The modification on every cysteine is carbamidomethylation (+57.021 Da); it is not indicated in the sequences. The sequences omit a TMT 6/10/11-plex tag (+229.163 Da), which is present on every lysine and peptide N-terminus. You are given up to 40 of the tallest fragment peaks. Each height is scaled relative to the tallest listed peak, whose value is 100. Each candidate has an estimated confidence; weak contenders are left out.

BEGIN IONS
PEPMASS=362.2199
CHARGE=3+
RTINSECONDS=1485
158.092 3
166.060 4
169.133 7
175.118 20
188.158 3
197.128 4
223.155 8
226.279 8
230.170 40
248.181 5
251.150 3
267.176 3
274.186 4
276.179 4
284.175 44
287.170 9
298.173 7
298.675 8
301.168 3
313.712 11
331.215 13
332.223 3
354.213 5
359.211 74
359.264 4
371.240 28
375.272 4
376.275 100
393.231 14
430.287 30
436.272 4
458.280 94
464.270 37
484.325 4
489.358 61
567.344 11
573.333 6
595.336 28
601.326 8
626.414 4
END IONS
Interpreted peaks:
mz,ion
158.092,y(1)-NH3
175.118,y(1)
230.170,whole tag
274.186,y(2)
301.168,b(3)++
354.213,y(3)-NH3
371.240,y(3)
393.231,b(1)
436.272,a(2)
464.270,b(2)
484.325,y(4)
573.333,a(3)
601.326,b(3)
Assignment: YAHIPVR (0.99)
Modifications: only the fixed ones; Formula: C48[13C]4H82N13[15N]O11; From protein: Beta-1,4 N-acetylgalactosaminyltransferase 1 (B4GALNT1, Q00973); Protein positions: 60-66; Species: Homo sapiens; Order not fixed by the main ion series: none

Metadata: Taxon: Homo sapiens. Experimental condition: strain: SaOS-2; material: osteosarcoma cells; tmt mix: MST4 overexpression and empty vector control, three replicates each. Enzyme: trypsin. Run on Orbitrap Fusion, fragmented with HCD.